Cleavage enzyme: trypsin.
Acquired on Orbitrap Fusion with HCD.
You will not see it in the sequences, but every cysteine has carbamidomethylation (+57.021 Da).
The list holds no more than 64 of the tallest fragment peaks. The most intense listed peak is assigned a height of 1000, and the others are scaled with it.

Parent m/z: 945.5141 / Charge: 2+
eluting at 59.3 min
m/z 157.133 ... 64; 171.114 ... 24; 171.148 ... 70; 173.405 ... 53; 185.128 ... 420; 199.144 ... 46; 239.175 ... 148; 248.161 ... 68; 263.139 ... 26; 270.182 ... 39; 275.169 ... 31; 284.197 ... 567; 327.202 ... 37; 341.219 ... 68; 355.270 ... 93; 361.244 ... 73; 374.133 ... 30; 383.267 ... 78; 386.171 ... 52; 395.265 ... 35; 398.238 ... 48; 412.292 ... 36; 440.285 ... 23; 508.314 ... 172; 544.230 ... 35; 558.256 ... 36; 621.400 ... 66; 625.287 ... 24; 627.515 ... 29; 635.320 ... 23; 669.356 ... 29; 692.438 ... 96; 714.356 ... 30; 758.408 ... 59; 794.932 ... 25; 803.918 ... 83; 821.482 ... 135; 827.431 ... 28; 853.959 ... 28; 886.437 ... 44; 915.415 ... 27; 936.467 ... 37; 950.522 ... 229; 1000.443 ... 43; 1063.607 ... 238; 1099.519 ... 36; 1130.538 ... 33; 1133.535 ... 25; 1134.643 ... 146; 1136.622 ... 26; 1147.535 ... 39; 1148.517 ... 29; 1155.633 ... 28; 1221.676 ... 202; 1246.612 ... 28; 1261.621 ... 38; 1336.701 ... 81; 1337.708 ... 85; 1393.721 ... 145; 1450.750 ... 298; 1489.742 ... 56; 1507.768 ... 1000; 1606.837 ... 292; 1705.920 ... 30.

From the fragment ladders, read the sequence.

The precursor, m/z 945.5141 with charge state 2+, has neutral mass 1889.014 Da.

From a start of water plus a proton (19.018), the y ions read from the C-terminal end:
y2 248.161: +229.143 = a gap that may be K + T (this step gives no order)
y3 361.244: +113.083 = L/I
y4 508.314: +147.070 = F
y5 621.400: +113.086 = L/I
y6 692.438: +71.038 = A
y7 821.482: +129.044 = E
y8 950.522: +129.040 = E
y9 1063.607: +113.085 = L/I
y10 1134.643: +71.036 = A
y11 1221.676: +87.033 = S
y12 1336.701: +115.025 = D
y13 1393.721: +57.020 = G
y14 1450.750: +57.029 = G
y15 1507.768: +57.018 = G
y16 1606.837: +99.069 = V
y17 1705.920: +99.083 = V
MH+ - last y ion: 184.10 = a gap that may be P + S (this step gives no order)

b series, N-terminal residue first, counted from a proton (1.007):
b2 185.128: +184.121 = a gap that may be A + L/I (this step gives no order)
b3 284.197: +99.069 = V
b4 383.267: +99.070 = V
b5 440.285: +57.018 = G
b ion 669.356: +229.071 = a gap that may be D + N (this step gives no order)
b ion 827.431: +158.075 = a gap that may be A + S, or G + T (this step gives no order)

So far the sequence reads <184.121>VVGGGDSALEEALFL<229.143>, with masses in place of the unread parts. Each L may be isoleucine.

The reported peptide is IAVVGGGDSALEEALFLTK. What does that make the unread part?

IA accounts for the 184.121 gap (calc. 184.121).
TK accounts for the 229.143 gap (calc. 229.143).
Whole peptide: calculated 1889.015 Da, measured 1889.014.

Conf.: 99%
Marked peaks:
ion	m/z
a2	157.133
internal-AV	171.114
internal-VV-28	171.148
b2	185.128
internal-VV	199.144
y2	248.161
internal-AVV	270.182
b3	284.197
internal-AVVG	327.202
a4	355.270
y3	361.244
b4	383.267
a5	412.292
b5	440.285
y4	508.314
y5	621.400
b8	669.356
y6	692.438
y16(2+)	803.918
y7	821.482
b10	827.431
y8	950.522
y9	1063.607
y10	1134.643
y11	1221.676
y12	1336.701
y12 iso1	1337.708
y13	1393.721
y14	1450.750
y15-18	1489.742
y15	1507.768
y16	1606.837
y17	1705.920